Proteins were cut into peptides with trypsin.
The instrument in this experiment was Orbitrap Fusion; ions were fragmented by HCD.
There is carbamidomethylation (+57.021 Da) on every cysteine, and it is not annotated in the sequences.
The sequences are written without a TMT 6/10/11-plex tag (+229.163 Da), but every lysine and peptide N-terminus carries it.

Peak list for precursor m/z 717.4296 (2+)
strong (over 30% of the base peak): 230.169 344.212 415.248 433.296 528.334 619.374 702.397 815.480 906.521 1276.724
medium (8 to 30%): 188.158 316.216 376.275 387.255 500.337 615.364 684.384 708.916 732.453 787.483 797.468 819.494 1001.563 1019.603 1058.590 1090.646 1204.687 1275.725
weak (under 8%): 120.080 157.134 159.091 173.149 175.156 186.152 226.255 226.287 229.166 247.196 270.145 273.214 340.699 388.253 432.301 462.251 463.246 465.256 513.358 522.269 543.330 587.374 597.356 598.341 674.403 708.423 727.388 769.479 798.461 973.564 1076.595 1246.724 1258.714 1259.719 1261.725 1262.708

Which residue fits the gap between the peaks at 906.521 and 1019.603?
Difference 113.082, in line with leucine or isoleucine (L/I) (residue mass 113.084).

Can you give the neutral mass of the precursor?
Taking the proton mass 1.00728 off the m/z and then multiplying by 2 gives 1432.845 Da.

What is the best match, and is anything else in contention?
NALSSLWGK
Certainty: 99%
Other candidates: none in contention

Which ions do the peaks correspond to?
imm(W) at 159.091; cleaved tag at 230.169; a1 at 316.216; b1 at 344.212; y1 at 376.275; a2 at 387.255; b2 at 415.248; y2 at 433.296; a3 at 500.337; b3 at 528.334; a4 at 587.374; b4-H2O at 597.356; b4-NH3 at 598.341; b4 at 615.364; y3 at 619.374; a5 at 674.403; b5-H2O at 684.384; b5 at 702.397; prec-H2O++ at 708.423; prec-NH3++ at 708.916; y4 at 732.453; a6 at 787.483; b6-H2O at 797.468; b6-NH3 at 798.461; b6 at 815.480; y5 at 819.494; y6 at 906.521; a7 at 973.564; b7 at 1001.563; y7 at 1019.603; b8 at 1058.590; y8 at 1090.646

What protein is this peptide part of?
Eukaryotic translation initiation factor 3 subunit E (EIF3E, P60228), residues 164 to 172.

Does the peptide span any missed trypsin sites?
The peptide contains none.